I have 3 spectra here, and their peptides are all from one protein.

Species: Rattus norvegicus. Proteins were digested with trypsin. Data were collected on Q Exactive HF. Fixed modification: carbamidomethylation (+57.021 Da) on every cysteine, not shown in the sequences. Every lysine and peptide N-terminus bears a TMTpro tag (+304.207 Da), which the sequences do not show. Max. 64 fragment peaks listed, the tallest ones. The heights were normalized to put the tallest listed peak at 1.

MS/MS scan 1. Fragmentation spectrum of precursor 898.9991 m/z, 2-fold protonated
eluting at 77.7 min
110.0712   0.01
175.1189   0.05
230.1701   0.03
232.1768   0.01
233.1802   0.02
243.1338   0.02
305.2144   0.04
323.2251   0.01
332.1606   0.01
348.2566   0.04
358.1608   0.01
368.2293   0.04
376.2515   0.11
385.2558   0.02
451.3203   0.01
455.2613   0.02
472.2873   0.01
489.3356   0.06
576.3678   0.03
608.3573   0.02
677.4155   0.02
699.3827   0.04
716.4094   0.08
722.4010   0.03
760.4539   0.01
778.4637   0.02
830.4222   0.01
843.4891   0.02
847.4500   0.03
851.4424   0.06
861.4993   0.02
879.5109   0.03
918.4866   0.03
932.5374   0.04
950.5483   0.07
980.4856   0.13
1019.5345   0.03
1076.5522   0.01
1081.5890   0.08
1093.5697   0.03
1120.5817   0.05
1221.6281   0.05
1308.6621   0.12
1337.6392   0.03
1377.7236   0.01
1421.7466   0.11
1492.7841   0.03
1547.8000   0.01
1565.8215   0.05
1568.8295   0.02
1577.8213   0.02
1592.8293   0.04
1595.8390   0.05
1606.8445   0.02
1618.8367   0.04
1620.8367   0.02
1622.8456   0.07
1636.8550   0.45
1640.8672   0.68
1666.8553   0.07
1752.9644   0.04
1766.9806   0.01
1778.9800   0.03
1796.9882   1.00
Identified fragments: 175.1189: y1; 385.2558: y3; 472.2873: y4; 716.4094: y6; 847.4500: y7; 918.4866: y8; 1019.5345: y9; 1120.5817: y10; 1221.6281: y11; 1308.6621: y12; 1421.7466: y13; 376.2515: b1; 489.3356: b2; 576.3678: b3; 677.4155: b4; 778.4637: b5; 879.5109: b6; 950.5483: b7; 1081.5890: b8; 368.2293: y3-17; 455.2613: y4-17; 699.3827: y6-17; 830.4222: y7-17; 760.4539: b5-18; 861.4993: b6-18; 932.5374: b7-18; 348.2566: a1; 1796.9882: parent; 332.1606: int(PFS); 305.2144: intact tag
Assignment: ALSTTTAMPFSPLR [confident]

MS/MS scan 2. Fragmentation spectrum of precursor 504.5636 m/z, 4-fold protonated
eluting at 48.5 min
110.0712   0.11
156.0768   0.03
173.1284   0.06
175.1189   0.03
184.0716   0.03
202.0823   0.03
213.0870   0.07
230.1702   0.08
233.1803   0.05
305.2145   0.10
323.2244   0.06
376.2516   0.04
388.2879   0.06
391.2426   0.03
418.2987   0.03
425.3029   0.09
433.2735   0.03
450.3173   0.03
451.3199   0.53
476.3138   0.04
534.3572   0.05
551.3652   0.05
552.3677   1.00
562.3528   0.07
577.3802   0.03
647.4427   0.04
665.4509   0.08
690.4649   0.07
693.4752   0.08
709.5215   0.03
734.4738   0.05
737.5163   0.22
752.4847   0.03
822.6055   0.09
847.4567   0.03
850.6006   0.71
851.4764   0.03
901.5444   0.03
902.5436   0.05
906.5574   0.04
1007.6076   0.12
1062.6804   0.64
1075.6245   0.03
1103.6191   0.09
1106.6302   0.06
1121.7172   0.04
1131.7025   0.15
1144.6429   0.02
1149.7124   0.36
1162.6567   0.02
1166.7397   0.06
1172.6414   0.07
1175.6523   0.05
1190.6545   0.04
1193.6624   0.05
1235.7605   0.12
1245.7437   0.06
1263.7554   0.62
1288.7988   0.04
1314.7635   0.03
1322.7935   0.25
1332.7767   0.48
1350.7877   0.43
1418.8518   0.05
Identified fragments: 451.3199: y1; 552.3677: y2; 665.4509: y3; 752.4847: y4; 737.5163: b1; 850.6006: b2; 1062.6804: b4; 1149.7124: b5; 1263.7554: b6; 1350.7877: b7; 534.3572: y2-18; 647.4427: y3-18; 734.4738: y4-18; 1131.7025: b5-18; 1245.7437: b6-18; 1332.7767: b7-18; 709.5215: a1; 822.6055: a2; 1121.7172: a5; 1235.7605: a6; 1322.7935: a7; 184.0716: int(SN-18); 202.0823: int(SN); 213.0870: int(PD); 305.2145: intact tag
Assignment: KLPDSNSLTK [confident]

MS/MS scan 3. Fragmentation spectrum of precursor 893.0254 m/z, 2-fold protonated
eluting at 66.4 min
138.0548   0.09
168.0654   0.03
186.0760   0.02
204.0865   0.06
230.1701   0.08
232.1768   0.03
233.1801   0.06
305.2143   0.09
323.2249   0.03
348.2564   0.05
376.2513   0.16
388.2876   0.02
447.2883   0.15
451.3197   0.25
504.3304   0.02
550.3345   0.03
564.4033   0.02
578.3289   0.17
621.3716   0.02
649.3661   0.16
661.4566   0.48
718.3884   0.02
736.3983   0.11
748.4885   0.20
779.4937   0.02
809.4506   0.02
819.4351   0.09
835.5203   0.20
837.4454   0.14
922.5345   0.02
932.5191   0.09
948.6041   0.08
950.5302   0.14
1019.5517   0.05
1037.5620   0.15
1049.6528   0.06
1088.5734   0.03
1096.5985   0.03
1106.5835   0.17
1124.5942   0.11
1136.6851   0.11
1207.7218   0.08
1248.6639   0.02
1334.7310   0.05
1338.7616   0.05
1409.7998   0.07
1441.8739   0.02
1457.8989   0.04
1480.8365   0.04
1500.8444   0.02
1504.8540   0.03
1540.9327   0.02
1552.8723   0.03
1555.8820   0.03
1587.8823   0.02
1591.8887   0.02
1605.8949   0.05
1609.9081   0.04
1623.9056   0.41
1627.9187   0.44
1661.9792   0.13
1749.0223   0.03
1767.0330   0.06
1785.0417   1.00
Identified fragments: 451.3197: y1; 564.4033: y2; 661.4566: y3; 748.4885: y4; 835.5203: y5; 948.6041: y6; 1049.6528: y7; 1136.6851: y8; 1207.7218: y9; 1338.7616: y10; 1409.7998: y11; 376.2513: b1; 447.2883: b2; 578.3289: b3; 649.3661: b4; 736.3983: b5; 837.4454: b6; 950.5302: b7; 1037.5620: b8; 1124.5942: b9; 1334.7310: b11; 718.3884: b5-18; 819.4351: b6-18; 932.5191: b7-18; 1019.5517: b8-18; 1106.5835: b9-18; 348.2564: a1; 550.3345: a3; 621.3716: a4; 809.4506: a6; 922.5345: a7; 1096.5985: a9; 1785.0417: parent; 305.2143: intact tag
Assignment: AAMASTLSSPLK [confident]

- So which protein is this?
  Ankyrin-3 (Ank3, O70511).